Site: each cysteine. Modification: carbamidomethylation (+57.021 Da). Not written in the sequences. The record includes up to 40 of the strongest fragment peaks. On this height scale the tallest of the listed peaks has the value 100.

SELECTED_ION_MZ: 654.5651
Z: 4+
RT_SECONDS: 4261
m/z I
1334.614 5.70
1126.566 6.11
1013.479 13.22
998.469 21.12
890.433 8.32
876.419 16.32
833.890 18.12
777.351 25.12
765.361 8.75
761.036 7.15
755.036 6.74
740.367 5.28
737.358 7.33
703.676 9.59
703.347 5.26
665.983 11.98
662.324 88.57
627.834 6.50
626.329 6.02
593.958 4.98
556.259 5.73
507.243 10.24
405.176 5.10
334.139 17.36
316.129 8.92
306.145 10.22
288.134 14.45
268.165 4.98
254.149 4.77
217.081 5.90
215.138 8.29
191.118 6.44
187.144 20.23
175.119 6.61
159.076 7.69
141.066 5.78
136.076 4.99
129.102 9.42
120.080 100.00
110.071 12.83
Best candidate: (carb)-TFSQLSELHCDKLHVDPENFR
Estimated confidence: 0.99
Modified residues: carbamylation on the N-terminus
Formula: C113H171N33O37S
Theoretical neutral mass: 2614.2234 Da
Mass error: +3.0 ppm
Matched intensity: 69%
Bond coverage: 12 of 20
Assignments: 120.080 (imm(F)), 662.324 (y5), 777.351 (y6), 998.469 (y16++), 833.890 (y13++), 876.419 (y7), 1013.479 (y8), 110.071 (imm(H)), 665.983 (y16+++), 507.243 (y8++), 703.676 (y17+++), 765.361 (y12++), 890.433 (y14++), 175.119 (y1), 627.834 (y10++), 1126.566 (y9), 217.081 (int(SE)), 556.259 (y13+++), 593.958 (y14+++)

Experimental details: The sample analysed here came from Homo sapiens. The sample: clinical group: histologically normal; time: adult; material: urinary bladder; extract: SDS-PAGE gel protein fractionation; method: gel fractionation, LTQ Orbitrap Elite; fraction: 22. Fragmentation method: HCD.